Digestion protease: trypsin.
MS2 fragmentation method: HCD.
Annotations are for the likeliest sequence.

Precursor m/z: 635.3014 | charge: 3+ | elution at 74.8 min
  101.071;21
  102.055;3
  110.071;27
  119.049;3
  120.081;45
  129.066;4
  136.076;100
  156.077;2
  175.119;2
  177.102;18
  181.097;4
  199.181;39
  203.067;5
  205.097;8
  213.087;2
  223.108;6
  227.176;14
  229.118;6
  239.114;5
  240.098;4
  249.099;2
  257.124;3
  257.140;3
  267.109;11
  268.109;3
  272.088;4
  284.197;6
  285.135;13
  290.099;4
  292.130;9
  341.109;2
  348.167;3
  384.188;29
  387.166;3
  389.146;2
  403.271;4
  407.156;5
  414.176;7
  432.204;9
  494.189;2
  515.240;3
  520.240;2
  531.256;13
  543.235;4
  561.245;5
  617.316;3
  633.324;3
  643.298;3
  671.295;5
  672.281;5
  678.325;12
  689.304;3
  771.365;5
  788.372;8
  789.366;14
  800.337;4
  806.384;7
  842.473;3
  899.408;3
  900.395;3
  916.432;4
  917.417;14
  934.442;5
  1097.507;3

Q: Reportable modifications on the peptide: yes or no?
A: None.

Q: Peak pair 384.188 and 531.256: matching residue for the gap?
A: The spacing of 147.068 matches phenylalanine (F), whose residue mass is 147.068.

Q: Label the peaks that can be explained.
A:
384.188: y(3)
531.256: y(4)
678.325: y(5)
806.384: y(6)
934.442: y(7)
1097.507: y(8)
227.176: b(2)
284.197: b(3)
633.324: b(6)
229.118: y(2)-H2O
257.124: y(4)-H2O(2+)
788.372: y(6)-H2O
916.432: y(7)-H2O
917.417: y(7)-NH3
199.181: a(2)
177.102: internal GF-CO
203.067: internal SD
205.097: internal GF
239.114: internal HE-CO
249.099: internal HE-H2O
257.140: internal FH-CO
267.109: internal HE
272.088: internal SDS-H2O
285.135: internal FH
290.099: internal SDS
292.130: internal YQ
407.156: internal GFSD
414.176: internal FHE
432.204: internal FFH
561.245: internal FFHE
101.071: Q immonium
102.055: E immonium
110.071: H immonium
120.081: F immonium
136.076: Y immonium

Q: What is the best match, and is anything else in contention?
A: {"LLGFSDSSYQQFFHEV": 0.99}